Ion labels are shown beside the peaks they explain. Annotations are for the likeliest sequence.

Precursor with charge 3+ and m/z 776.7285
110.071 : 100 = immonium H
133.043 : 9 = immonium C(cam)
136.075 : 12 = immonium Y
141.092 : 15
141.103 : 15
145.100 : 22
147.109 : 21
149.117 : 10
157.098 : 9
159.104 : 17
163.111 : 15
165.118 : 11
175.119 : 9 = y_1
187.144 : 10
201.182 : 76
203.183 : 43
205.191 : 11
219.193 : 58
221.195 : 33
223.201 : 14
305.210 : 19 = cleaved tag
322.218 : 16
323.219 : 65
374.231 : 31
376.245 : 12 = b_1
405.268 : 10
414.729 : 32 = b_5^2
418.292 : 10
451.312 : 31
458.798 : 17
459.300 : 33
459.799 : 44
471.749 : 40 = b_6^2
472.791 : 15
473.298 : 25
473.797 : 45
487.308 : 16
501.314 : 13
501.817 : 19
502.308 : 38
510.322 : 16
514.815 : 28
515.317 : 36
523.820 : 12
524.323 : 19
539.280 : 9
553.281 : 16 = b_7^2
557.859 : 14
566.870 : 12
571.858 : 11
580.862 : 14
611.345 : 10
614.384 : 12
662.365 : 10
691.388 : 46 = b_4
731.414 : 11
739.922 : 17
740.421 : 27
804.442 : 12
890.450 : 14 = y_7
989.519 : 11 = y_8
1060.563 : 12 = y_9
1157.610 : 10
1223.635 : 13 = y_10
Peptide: [+304.2054]-ATVDHNYYAVC[+57.0215]QNLLSR, almost certain
Chemical formula: C94[13C]7H158N29[15N]O31S | Monoisotopic mass: 2327.1635 Da | Neutral mass: 2327.164 Da | Order not shown by the fragments: T2-D4, C11-S16

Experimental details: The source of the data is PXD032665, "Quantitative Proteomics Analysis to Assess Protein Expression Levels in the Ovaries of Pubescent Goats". This one is from Capra hircus. The sample: strain: Anhui white goat; material: ovary; itraq mix: prepubertal and pubertal ovaries. Peptides were generated by digestion with trypsin. Mass spectrometer: Q Exactive HF.